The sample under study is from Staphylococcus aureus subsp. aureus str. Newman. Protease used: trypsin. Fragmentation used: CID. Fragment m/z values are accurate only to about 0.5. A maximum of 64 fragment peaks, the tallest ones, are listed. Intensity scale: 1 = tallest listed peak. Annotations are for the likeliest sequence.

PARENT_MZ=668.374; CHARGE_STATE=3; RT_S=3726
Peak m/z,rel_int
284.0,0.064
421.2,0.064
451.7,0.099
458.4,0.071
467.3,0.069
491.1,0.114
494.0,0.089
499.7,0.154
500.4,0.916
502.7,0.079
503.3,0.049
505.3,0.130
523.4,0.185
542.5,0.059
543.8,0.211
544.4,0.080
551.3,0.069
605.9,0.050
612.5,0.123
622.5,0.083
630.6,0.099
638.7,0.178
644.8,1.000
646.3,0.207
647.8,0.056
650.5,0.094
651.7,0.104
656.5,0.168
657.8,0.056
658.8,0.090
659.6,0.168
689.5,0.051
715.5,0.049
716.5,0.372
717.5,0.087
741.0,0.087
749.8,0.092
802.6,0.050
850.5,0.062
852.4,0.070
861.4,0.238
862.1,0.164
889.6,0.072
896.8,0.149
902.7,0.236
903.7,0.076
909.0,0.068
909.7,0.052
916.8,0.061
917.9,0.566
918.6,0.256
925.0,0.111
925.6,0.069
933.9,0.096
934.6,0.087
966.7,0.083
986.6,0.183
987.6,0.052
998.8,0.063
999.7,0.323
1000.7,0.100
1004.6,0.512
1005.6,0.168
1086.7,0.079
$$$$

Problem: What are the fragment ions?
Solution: 523.4 -> y5; 659.6 -> y6 +K(+8.01); 716.5 -> y7 +G; 902.7 -> y8 +W; 999.7 -> y9 +P; 500.4 -> y9++; 1086.7 -> y10 +S; 543.8 -> y10++; 861.4 -> y16++; 917.9 -> y17++ +I; 612.5 -> y17+++; 966.7 -> y18++ +P; 505.3 -> b5; 689.5 -> b7 +PS; 1004.6 -> b10 +PMS; 896.8 -> b17++; 925.0 -> b18++ +G; 909.0 -> y17-H2O++; 986.6 -> b10-H2O; 644.8 -> b12++ or y18+++; 741.0 -> b14++ or y14-H2O++; 717.5 -> y7 13C; 903.7 -> y8 13C; 1000.7 -> y9 13C; 1005.6 -> b10 13C

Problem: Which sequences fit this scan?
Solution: APIGR(+10.01)PSPMSPWGK(+8.01)PTLGK(+8.01)
Match probability: 0.99